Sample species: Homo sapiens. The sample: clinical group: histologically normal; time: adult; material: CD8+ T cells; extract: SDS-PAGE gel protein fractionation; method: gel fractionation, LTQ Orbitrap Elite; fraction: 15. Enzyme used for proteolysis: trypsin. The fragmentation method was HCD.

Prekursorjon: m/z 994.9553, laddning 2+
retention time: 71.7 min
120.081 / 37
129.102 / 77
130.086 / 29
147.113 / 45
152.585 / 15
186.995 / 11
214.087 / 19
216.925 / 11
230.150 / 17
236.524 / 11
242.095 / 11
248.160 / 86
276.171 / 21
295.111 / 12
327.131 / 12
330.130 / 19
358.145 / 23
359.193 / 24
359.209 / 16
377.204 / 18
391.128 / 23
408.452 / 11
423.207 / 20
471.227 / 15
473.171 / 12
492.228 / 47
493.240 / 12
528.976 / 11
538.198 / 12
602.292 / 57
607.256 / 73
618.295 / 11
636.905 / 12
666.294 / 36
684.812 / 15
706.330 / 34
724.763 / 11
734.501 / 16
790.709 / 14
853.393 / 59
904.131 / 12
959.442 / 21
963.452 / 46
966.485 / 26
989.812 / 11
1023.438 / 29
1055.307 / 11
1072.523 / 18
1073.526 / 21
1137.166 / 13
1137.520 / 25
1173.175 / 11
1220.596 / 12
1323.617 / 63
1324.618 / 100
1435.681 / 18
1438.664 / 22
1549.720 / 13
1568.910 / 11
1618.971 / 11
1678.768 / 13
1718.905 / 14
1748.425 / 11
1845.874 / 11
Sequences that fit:
- KFM(ox)QDPMEIFVDDETK (confidence 0.99)
Chemical formula: C87H133N19O30S2; Calculated mass: 1987.8907 Da; Error: +2.7 ppm; Explained intensity: 68%; Bond coverage: 12 of 15; Protein match: Spliceosome RNA helicase DDX39B (DDX39B, Q13838); Taxon: Homo sapiens; Precursor neutral mass: 1987.896 Da; Residues whose order the peaks leave open: K1-F2, P6-E8
Identified fragments:
120.081	imm. F
129.102	y1-H2O
130.086	y1-NH3
147.113	y1
230.150	y2-H2O
248.160	y2
276.171	b2
295.111	int. FM(ox)
330.130	int. VDD
358.145	int. PME
359.193	y3-H2O
359.209	b3-CH4SO
377.204	y3
391.128	int. M(ox)QD
423.207	b3
471.227	int. PMEI
473.171	int. DPME
492.228	y4
538.198	int. FM(ox)QD
602.292	b5-CH4SO
607.256	y5
618.295	int. PMEIF
666.294	b5
706.330	y6
853.393	y7
966.485	y8
1023.438	b8
1323.617	y11
1324.618	y11+i
1438.664	y12